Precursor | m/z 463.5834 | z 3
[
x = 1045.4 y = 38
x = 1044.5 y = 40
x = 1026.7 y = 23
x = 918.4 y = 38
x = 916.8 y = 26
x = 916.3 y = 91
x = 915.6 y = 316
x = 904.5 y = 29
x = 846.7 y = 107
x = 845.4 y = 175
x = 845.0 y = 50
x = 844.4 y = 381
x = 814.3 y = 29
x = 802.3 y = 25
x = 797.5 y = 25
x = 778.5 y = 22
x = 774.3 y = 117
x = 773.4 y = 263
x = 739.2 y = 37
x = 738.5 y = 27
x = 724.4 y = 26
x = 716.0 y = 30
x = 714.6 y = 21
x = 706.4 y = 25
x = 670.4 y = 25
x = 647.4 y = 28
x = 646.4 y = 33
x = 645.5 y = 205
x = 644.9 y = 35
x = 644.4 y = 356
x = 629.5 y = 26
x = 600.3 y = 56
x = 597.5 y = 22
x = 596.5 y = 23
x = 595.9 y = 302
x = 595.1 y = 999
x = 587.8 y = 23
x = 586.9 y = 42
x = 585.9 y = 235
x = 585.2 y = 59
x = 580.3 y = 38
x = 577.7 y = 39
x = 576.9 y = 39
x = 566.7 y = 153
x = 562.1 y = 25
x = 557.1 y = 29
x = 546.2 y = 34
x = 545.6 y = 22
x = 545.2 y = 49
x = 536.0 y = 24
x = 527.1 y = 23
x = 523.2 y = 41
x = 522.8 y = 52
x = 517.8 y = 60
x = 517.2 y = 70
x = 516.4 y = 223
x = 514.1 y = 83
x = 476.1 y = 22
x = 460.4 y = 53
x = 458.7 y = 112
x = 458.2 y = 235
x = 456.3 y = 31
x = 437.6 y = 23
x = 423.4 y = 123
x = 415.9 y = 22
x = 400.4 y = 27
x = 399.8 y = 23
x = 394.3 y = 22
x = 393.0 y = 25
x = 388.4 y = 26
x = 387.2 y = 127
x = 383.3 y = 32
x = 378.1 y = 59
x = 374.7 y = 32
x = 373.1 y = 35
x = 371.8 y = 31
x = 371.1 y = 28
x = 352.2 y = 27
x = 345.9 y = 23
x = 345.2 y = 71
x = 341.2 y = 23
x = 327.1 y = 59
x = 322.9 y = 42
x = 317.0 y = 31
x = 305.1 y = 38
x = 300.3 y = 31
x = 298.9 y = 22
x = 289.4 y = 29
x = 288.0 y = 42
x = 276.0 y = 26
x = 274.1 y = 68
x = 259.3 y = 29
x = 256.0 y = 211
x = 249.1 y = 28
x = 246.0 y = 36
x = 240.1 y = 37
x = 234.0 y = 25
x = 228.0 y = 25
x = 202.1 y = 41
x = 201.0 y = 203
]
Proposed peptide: TVGSEAAEKEVIR, 99%
PTMs: none | Precursor error: -1.7 ppm | Matched intensity: 51% | Precursor neutral mass: 1387.728 Da | Residues the ladder does not order: T1-V2, V11-R13
Ions assigned:
- 595.1: y11++
- 844.4: y7
- 644.4: y5
- 915.6: y8
- 773.4: y6
- 585.9: y11-H2O++
- 458.2: y8++
- 516.4: y4
- 201.0: b2
- 566.7: y10++
- 387.2: y3
- 774.3: y6 isotope
- 345.2: b4
- 517.2: y4 isotope
- 327.1: b4-H2O
- 545.2: b6
- 1044.5: y9
- 240.1: b3-H2O
- 388.4: y3 isotope

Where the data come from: Derived from Arabidopsis thaliana. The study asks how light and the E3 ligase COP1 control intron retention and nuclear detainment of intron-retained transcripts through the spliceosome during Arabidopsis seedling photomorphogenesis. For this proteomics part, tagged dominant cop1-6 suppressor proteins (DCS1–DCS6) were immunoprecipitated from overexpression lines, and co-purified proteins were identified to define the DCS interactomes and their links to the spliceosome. Sample conditions: genotype: DCS5 overexpression (YFP tag); treatment: immunoprecipitation bait DCS5 (YFP tag). enzyme=trypsin. Data were collected with HCD fragmentation on Orbitrap Fusion. MS2 resolution: low (0.5 m/z tolerance).